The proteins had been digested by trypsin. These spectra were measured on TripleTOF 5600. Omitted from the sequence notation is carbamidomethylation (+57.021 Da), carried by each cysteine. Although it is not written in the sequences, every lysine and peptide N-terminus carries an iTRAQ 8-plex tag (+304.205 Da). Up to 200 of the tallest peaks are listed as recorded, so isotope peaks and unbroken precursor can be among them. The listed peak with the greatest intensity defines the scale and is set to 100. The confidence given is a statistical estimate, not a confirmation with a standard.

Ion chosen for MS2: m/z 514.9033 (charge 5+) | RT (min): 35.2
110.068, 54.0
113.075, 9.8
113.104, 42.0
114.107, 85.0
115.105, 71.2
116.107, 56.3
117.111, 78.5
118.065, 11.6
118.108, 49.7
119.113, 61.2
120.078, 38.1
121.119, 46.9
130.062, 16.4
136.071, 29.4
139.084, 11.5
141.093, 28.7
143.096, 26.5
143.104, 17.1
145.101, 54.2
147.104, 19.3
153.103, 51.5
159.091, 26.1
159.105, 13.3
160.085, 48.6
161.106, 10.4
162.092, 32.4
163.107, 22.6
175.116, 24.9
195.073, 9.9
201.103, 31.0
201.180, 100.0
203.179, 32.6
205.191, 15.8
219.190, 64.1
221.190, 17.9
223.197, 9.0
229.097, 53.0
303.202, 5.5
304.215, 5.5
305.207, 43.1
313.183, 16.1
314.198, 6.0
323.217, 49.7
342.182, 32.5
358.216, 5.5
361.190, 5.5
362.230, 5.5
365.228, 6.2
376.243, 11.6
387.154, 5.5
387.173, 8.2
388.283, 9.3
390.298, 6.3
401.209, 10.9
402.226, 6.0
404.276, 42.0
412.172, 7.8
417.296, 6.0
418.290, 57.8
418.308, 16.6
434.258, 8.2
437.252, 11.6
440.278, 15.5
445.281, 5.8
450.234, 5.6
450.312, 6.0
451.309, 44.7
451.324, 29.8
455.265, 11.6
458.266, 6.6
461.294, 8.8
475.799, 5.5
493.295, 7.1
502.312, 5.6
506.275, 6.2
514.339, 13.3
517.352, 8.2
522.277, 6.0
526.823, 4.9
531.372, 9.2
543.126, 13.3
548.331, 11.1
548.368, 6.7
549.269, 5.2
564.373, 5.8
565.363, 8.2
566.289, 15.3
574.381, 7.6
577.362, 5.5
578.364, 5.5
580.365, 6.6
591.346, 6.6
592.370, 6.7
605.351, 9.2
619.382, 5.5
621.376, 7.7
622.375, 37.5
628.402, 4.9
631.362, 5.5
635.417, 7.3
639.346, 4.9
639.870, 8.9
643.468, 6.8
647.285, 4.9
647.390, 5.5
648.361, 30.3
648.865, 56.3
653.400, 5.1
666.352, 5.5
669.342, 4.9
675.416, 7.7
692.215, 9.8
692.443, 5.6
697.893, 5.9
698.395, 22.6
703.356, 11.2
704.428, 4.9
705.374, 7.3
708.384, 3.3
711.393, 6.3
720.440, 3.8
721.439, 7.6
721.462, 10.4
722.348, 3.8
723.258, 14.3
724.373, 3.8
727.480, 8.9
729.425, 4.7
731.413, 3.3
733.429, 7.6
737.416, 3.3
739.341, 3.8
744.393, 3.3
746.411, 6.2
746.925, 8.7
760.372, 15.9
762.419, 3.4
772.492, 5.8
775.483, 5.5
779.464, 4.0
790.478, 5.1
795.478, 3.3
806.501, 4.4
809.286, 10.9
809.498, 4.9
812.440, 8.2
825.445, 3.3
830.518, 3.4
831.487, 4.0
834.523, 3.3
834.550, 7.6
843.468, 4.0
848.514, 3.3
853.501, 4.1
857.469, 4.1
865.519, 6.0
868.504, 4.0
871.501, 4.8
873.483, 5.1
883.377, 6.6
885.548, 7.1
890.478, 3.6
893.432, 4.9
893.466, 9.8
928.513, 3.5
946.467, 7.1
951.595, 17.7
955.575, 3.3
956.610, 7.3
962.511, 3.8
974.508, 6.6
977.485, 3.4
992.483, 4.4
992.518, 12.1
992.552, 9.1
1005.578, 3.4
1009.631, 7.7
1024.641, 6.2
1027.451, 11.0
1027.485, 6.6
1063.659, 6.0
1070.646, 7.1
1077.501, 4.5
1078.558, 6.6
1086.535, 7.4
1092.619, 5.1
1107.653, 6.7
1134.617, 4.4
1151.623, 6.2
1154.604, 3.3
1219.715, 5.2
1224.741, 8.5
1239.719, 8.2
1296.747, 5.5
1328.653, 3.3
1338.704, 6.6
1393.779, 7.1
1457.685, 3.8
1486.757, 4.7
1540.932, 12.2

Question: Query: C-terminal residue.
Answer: K (lysine).

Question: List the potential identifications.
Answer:
  VKDTEDVPMILVGNK | 99%

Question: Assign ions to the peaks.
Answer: 114.107 reporter; 117.111 reporter; 115.105 reporter; 119.113 reporter; 116.107 reporter; 648.865 b6^2; 118.108 reporter; 121.119 reporter; 113.104 reporter; 404.276 b1; 622.375 y3; 451.324 y1; 698.395 b7^2; 951.595 b3; 548.331 y2-NH3; 721.462 y4; 605.351 y3-NH3; 639.870 b6-H2O^2; 746.925 b8^2; 565.363 y2; 812.440 b9^2; 834.550 y5; 591.346 b5^2; 526.823 b4^2; 704.428 y4-NH3

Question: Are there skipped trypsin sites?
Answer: Total missed: 1 (after K2).